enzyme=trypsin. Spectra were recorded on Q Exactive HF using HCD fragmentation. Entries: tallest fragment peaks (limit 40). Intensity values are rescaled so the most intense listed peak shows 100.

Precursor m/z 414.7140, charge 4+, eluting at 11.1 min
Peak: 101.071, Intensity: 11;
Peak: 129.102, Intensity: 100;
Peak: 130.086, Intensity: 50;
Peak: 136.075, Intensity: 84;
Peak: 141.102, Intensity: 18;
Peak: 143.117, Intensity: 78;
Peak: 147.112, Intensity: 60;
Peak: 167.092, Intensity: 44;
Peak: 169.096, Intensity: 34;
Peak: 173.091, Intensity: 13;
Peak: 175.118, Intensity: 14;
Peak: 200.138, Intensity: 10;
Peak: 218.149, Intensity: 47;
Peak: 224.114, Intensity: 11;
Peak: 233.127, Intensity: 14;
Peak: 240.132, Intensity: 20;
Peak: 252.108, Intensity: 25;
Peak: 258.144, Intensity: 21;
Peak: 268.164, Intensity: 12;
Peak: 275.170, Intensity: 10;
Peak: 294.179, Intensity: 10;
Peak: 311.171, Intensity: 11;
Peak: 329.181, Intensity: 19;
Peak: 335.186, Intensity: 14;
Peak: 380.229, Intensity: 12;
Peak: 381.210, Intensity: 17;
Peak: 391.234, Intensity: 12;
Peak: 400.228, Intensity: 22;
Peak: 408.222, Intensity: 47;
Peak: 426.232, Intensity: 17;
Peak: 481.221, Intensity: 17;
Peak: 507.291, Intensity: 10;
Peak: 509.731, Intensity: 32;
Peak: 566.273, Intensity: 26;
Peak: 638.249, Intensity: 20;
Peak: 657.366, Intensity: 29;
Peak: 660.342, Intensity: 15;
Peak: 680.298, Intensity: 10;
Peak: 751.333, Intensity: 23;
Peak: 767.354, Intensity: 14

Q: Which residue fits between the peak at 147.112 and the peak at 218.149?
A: The residue matching the gap of 71.037 is alanine (A), residue mass 71.037.

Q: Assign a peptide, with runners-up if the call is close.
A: EKPAVLGH(cam)DEAAYAK
Probability: 0.85
Close rivals: anything else, 0.15

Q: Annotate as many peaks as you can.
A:
mz,ion
147.112,y1
218.149,y2
381.210,y3
767.354,y7
481.221,y8++
509.731,y9++
566.273,y10++
258.144,b2
426.232,b4
129.102,y1-H2O
130.086,y1-NH3
200.138,y2-H2O
240.132,b2-H2O
169.096,b3-H2O++
408.222,b4-H2O
507.291,b5-H2O
224.114,internal-GH(cam)-CO
252.108,internal-GH(cam)
268.164,internal-PAV
136.075,immonium Y

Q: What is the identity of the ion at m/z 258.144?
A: The peak at m/z 258.144 comes from b2, that is, the first 2 residues (EK), charge 1+.

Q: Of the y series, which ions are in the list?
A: y1, y2, y3, y7, y8, y9 and y10.

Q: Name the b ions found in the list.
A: b2 and b4.